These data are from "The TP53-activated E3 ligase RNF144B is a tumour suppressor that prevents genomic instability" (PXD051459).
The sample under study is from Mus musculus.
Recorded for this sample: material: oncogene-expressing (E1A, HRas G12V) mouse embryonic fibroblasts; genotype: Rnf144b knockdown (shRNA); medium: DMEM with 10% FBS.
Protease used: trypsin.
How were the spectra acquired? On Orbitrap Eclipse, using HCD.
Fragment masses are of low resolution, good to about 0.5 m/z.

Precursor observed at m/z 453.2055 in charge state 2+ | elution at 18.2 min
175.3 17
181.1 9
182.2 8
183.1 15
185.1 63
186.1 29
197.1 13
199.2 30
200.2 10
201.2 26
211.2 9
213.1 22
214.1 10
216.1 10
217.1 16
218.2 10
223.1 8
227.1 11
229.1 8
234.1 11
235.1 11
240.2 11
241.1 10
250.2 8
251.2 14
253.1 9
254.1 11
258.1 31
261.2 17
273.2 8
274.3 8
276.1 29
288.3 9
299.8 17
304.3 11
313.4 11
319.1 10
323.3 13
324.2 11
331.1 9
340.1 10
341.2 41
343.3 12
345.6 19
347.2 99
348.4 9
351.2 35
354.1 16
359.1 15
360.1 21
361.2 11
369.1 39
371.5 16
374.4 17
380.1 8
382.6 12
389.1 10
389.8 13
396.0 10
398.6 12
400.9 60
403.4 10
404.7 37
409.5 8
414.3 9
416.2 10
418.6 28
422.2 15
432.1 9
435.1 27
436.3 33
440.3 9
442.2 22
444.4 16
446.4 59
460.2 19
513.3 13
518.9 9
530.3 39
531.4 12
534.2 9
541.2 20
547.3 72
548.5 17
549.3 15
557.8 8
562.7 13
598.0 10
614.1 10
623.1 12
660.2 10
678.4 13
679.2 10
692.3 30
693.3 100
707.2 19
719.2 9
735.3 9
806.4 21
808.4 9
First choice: [-17.0265]-QSC[+57.0215]TVAEK (0.95)
Modifications: cyclisation to pyroglutamate on the N-terminus and carbamidomethylation on C3; Elemental formula: C36H60N10O15S; Monoisotopic mass: 904.3960 Da; Precursor error: +0.5 ppm; Share of listed intensity explained: 24%; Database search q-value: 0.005
Peak assignments: b2-H2O 181.1 | b2 199.2 | y2 276.1 | a3 331.1 | b3-H2O 341.2 | y3 347.2 | b3 359.1 | b4-H2O 442.2 | parent-H2O 2+ 444.4 | y4 446.4 | b4 460.2 | b5-H2O 541.2 | y5 547.3 | y5 M+1 548.5